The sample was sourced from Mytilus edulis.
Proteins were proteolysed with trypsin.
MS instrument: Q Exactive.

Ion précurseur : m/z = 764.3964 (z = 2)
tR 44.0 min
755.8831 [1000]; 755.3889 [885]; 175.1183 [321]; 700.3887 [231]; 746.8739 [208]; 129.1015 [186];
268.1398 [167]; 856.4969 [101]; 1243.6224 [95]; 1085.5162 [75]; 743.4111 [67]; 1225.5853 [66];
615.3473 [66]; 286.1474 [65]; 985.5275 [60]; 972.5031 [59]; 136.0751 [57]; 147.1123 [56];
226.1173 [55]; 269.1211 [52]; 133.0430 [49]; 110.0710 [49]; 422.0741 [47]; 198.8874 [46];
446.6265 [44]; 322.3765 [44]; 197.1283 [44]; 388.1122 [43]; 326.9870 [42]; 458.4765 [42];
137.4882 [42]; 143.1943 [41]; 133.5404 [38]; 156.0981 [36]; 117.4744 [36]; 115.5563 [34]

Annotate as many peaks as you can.
| m/z | ion |
|---|---|
| 175.1183 | y1 |
| 268.1398 | b2-NH3 |
| 286.1474 | y2-NH3 |
| 615.3473 | y5 |
| 743.4111 | y6 |
| 755.3889 | precursor-H2O²⁺ |
| 755.8831 | precursor-NH3²⁺ |
| 856.4969 | y7 |
| 985.5275 | y8 |
| 1243.6224 | y10 |

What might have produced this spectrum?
{"QREEEIQAQLQR": "99%"}

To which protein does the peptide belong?
Armadillo repeat-containing protein 3 (MEDL_57363, A0A8S3UNT4), residues 723 to 734.

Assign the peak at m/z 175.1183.
m/z 175.1183 corresponds to y1, i.e. the last residue (R), charge 1+.

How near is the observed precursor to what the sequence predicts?
-1.2 ppm, based on a calculated m/z of 764.3973.